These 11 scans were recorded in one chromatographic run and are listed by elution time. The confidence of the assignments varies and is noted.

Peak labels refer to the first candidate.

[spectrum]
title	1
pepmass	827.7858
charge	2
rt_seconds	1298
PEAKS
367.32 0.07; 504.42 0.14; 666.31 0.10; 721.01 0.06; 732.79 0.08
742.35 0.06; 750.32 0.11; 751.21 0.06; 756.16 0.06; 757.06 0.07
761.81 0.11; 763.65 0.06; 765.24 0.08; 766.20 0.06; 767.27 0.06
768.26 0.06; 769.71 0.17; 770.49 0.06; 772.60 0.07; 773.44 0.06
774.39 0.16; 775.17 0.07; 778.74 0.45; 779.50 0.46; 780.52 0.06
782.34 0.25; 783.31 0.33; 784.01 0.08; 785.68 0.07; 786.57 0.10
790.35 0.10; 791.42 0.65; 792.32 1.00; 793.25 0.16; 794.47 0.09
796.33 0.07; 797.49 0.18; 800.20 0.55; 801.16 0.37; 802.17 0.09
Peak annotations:
mz,ion
666.31,b5
767.27,b6
367.32,y7-H3PO4++
790.35,y8-H3PO4
796.33,a7
750.32,y13-H3PO4++ or b6-NH3
778.74,precursor-H3PO4++
Possible identities:
1) GHY(ph)EVTGS(ph)DDETGK (0.60)
2) GHY(ph)EVT(ph)GSDDETGK (0.20)
3) GHY(ph)EVTGSDDET(ph)GK (0.05)
4) something else (0.15)
Positional isomers that this scan does not fully resolve.

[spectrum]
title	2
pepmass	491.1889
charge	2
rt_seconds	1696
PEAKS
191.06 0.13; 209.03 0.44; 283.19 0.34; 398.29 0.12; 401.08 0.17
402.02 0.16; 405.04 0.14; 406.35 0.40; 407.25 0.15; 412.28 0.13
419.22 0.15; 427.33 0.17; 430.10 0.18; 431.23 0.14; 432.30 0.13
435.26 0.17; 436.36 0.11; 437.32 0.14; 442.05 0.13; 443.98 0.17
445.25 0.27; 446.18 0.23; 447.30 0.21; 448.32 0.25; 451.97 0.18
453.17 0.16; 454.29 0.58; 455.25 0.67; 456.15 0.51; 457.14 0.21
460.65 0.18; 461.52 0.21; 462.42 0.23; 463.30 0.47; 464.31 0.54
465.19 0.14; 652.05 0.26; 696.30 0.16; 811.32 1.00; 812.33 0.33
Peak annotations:
mz,ion
696.30,y4
811.32,y5
406.35,y5++
435.26,y3-H2O
812.33,y5 M+1
Possible identities:
1) GIDY(ph)YDR (0.95)
Mods: phosphorylation on Y4
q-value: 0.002

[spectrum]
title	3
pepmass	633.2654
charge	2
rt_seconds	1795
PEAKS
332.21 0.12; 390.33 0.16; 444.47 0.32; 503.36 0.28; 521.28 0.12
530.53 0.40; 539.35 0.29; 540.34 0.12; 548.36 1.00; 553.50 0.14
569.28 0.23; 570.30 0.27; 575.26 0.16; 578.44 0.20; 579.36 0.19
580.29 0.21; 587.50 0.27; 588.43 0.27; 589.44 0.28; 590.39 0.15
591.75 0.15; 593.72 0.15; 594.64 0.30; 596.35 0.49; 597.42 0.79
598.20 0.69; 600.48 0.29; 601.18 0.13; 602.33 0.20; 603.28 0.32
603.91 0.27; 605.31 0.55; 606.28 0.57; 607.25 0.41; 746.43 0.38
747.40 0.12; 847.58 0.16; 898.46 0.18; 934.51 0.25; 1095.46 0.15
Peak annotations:
mz,ion
390.33,y3
503.36,y4
746.43,y5
847.58,y6
934.51,y7
1095.46,y8
548.36,y8++
332.21,b3
747.40,y5 M+1
Possible identities:
1) AVC[+58.0055]STY[+79.9663]LQSR (0.85)
2) something else (0.15)

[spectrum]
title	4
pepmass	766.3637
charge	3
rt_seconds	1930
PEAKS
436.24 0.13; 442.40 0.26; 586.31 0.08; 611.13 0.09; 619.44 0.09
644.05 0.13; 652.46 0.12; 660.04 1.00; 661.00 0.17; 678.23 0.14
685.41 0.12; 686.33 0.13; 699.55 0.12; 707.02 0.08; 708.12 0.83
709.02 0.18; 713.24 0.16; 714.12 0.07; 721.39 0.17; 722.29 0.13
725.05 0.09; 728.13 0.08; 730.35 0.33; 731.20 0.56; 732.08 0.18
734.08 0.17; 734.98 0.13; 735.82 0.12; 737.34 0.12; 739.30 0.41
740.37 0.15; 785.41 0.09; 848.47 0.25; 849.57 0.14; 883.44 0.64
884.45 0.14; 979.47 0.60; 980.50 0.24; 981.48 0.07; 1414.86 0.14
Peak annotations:
mz,ion
619.44,y5
883.44,y7
442.40,y7++
660.04,y11++
686.33,y17+++
979.47,b8
644.05,b11++
1414.86,b12
708.12,b12++
785.41,y7-H3PO4
739.30,y13-H3PO4++
611.13,y11-H3PO4++ or y10++
734.08,precursor-H3PO4+++
884.45,y7 M+1
980.50,b8 M+1
Possible identities:
1) LQQQHSEQPPLQPS(ph)PVM(ox)TR (0.80)
2) LQQQHSEQPPLQPSPVM(ox)T(ph)R (0.10)
Positional isomers that this scan does not fully resolve.

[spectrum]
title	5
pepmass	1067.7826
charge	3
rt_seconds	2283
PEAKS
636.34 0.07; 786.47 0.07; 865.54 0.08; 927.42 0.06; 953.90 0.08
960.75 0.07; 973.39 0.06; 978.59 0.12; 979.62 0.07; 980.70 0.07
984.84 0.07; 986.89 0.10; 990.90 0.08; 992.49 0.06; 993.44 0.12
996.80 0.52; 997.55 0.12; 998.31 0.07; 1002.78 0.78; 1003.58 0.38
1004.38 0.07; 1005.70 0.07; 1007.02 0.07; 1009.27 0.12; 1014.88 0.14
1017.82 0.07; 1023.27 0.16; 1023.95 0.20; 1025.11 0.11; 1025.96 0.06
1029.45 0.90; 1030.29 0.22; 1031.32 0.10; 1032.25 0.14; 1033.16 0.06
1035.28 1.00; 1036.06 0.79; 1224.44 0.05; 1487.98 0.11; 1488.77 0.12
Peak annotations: none made
Possible identities: no peptide assigned

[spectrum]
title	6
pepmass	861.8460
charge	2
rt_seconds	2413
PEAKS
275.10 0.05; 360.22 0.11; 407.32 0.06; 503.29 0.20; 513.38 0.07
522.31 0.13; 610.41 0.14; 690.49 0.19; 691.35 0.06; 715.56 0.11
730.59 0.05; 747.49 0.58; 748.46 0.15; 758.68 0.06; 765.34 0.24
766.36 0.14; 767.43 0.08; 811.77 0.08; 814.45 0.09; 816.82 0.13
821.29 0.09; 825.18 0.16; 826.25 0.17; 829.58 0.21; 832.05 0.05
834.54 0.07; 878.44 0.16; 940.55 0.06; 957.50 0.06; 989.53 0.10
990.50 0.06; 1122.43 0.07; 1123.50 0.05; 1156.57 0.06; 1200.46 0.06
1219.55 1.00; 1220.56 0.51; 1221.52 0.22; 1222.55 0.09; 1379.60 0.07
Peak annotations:
mz,ion
407.32,y3
522.31,y4
765.34,y5
878.44,y6
1122.43,y8
1219.55,y9
610.41,y9++
989.53,y7-H2O
940.55,b8-H2O
747.49,y11++ or y5-H2O
766.36,y5 M+1
1123.50,y8 M+1
1220.56,y9 M+1
Possible identities:
1) VENC[+58.0055]PDELY[+79.9663]DIM[+15.9949]K (0.90)

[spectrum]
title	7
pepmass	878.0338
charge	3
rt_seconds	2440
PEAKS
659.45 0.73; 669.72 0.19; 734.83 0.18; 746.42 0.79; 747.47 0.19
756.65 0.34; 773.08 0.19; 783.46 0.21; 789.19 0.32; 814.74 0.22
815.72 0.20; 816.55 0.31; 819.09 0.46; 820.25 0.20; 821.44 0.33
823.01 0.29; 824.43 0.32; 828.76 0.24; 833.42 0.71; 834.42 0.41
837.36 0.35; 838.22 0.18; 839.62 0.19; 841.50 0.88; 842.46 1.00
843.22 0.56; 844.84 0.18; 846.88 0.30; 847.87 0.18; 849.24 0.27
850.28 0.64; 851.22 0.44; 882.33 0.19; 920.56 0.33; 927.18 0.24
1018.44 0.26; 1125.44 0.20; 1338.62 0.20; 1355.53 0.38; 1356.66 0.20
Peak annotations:
mz,ion
659.45,y6
746.42,y7
833.42,y8
920.56,y9
1355.53,b12
734.83,b13++
1125.44,y21-H3PO4++
783.46,b14-H2O++
747.47,y7 M+1
834.42,y8 M+1
1356.66,b12 M+1
Possible identities:
1) GLNTS(ph)QESDDDILDESSSPEGTQK (0.40)
2) GLNTSQES(ph)DDDILDESSSPEGTQK (0.35)
3) GLNT(ph)SQESDDDILDESSSPEGTQK (0.15)
Positional isomers that this scan does not fully resolve.

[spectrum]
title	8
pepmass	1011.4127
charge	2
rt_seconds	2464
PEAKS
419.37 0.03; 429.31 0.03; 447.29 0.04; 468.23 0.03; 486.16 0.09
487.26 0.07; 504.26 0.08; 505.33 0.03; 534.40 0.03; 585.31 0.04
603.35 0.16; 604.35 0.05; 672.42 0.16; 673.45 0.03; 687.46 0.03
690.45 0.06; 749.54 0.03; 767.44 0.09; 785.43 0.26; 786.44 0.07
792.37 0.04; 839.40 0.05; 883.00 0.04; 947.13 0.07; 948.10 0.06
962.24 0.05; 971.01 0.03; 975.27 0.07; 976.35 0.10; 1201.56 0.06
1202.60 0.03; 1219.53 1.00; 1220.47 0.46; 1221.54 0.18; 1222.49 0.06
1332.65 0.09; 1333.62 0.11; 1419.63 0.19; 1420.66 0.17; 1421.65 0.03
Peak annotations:
mz,ion
419.37,y4
534.40,y5
792.37,y7
1219.53,y10
1332.65,y11
1419.63,y12
947.13,y17++
447.29,b4
504.26,b5
603.35,b6
690.45,b7
1201.56,y10-H2O
429.31,b4-H2O
486.16,b5-H2O
585.31,b6-H2O
672.42,b7-H2O
785.43,b8-H2O
505.33,b5 M+1
604.35,b6 M+1
673.45,b7-H2O M+1
1220.47,y10 M+1
1420.66,y12 M+1
Possible identities:
1) (ac)-STDTGVSLPSY(ph)EEDQGSK (0.95)
Mods: acetylation on the N-terminus and phosphorylation on Y11
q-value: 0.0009

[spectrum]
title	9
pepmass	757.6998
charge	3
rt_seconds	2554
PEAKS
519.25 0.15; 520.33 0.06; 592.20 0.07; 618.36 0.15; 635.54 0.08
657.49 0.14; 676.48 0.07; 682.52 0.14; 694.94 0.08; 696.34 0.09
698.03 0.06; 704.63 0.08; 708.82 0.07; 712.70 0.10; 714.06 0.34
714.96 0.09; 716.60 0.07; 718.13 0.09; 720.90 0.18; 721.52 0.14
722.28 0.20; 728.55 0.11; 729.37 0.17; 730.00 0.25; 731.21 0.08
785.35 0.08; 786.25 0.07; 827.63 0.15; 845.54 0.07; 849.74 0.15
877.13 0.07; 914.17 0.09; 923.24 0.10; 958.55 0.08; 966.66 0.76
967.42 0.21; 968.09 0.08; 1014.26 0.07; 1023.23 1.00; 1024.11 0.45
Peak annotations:
mz,ion
519.25,y4
618.36,y5
845.54,y7
730.00,y11++
923.24,y14++
966.66,y15++
1023.23,y16++
682.52,y16+++
714.06,b11++
827.63,b13++
877.13,b14++
729.37,y6-NH3
520.33,y4 M+1
Possible identities:
1) LLLSEEQRVDY(ph)VQVDEQK (0.90)
Mods: phosphorylation on Y11
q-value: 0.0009

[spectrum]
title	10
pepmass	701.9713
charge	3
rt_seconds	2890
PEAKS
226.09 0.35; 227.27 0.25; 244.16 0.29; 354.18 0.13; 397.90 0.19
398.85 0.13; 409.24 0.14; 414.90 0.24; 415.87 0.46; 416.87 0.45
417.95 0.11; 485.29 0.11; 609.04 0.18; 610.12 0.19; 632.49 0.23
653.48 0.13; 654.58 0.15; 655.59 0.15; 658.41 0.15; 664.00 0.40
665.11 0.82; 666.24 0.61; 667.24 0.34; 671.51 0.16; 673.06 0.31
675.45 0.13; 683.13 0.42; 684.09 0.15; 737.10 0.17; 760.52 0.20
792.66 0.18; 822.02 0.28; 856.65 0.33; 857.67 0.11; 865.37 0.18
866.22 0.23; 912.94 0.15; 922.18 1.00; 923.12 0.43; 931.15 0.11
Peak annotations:
mz,ion
244.16,y2
632.49,y6
760.52,y8
673.06,b11++
737.10,b13++
931.15,b17++
226.09,y2-H2O
671.51,y7-H2O
792.66,y15-H2O++
354.18,b3-H2O
485.29,b4-H2O
664.00,b11-H2O++
822.02,b15-H2O++
865.37,b16-H2O++
922.18,b17-H2O++
Possible identities:
1) EELMS(ph)SDLEETAGSTSIPK (0.25)
2) EELMSS(ph)DLEETAGSTSIPK (0.25)
3) something else (0.50)
Positional isomers that this scan does not fully resolve.

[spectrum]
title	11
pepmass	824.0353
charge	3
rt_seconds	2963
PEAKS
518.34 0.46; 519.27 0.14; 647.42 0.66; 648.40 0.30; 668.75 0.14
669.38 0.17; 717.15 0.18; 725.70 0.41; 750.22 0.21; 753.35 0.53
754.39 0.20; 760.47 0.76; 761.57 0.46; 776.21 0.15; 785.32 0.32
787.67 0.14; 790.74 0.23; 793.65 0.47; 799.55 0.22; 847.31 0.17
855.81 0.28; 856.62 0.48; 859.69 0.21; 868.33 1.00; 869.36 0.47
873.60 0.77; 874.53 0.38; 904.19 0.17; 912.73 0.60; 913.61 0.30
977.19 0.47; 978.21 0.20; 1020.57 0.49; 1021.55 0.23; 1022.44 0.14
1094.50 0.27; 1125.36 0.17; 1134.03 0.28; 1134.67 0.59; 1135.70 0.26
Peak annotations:
mz,ion
518.34,y5
647.42,y6
760.47,y7
873.60,y8
1134.67,y10
859.69,y15++
753.35,b6
868.33,b7
1094.50,b9
668.75,b11++
725.70,b12++
799.55,b13++
855.81,b14++
912.73,b15++
977.19,b16++
1134.03,b19++
1020.57,y9 or b17++
519.27,y5 M+1
648.40,y6 M+1
754.39,b6 M+1
761.57,y7 M+1
869.36,b7 M+1
874.53,y8 M+1
1135.70,y10 M+1
Possible identities:
1) SHY(ph)ADVDPENQNFLLESNLGK (0.95)
2) S(ph)HYADVDPENQNFLLESNLGK (0.05)
Positional isomers that this scan does not fully resolve.
Mods: phosphorylation on Y3

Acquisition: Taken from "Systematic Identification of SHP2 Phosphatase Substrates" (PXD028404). Material from Homo sapiens was analysed. Sample conditions: strain: HEK293 SHP2 knockout; material: cells; genotype: SHP2 C459S/D425A substrate-trapping mutant; treatment: EGF; extract: global, PT66 phosphotyrosine antibody and PolyMAC enrichment. Enzymatic digestion was performed using trypsin. Fragmentation: CID; instrument: LTQ Orbitrap Velos. Fragment masses are of low resolution, good to about 0.5 m/z.